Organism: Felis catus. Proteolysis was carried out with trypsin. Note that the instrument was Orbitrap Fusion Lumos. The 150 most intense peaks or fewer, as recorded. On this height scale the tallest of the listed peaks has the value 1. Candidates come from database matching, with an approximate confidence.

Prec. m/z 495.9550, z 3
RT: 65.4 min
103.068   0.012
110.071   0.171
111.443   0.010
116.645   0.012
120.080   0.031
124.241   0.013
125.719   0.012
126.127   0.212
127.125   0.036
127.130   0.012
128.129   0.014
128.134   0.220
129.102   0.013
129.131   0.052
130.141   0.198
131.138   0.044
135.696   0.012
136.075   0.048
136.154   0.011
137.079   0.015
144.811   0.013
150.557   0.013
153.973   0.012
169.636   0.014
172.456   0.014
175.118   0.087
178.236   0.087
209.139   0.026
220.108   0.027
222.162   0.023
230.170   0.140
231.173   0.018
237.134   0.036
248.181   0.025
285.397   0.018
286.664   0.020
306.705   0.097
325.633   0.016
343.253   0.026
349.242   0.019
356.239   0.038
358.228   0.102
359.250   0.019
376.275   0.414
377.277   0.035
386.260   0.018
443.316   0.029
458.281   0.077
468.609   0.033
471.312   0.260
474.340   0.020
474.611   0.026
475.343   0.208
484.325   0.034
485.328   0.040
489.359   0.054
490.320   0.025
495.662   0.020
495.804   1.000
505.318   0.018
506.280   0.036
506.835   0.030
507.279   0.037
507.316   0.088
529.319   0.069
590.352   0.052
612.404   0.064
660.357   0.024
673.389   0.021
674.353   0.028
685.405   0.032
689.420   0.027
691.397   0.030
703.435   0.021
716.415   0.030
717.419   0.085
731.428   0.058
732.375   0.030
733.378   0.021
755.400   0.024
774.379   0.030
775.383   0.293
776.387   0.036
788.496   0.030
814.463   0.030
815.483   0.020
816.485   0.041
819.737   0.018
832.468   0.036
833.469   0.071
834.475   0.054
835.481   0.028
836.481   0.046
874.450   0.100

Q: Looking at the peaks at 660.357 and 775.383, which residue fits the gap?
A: gap=115.026; residue=aspartate (D); residue mass=115.027

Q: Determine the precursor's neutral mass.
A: The expression (m/z − 1.00728) × 3 evaluates to 1484.843 Da.

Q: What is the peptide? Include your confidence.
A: [+229.1629]-IDAMDVHVK[+229.1629] (very high)

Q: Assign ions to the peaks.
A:
376.275 y1
775.383 b5
128.134 reporter
126.127 reporter
475.343 y2
130.141 reporter
110.071 imm. H
230.170 whole tag
874.450 b6
306.705 y3++
458.281 b2
529.319 b3
612.404 y3
129.131 reporter
131.138 reporter
356.239 y4++
237.134 int. VH
127.125 reporter
776.387 b5 iso1
506.280 y7-NH3++
377.277 y1 iso1
343.253 b1
209.139 int. VH-CO
660.357 b4
359.250 y1-NH3
231.173 whole tag iso1
128.129 reporter
127.130 reporter

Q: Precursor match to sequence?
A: m/z calculated: 495.9548. Resulting error: +0.3 ppm.

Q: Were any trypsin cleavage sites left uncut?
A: There are none.

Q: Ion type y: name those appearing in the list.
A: y1, y2, y3 and y4.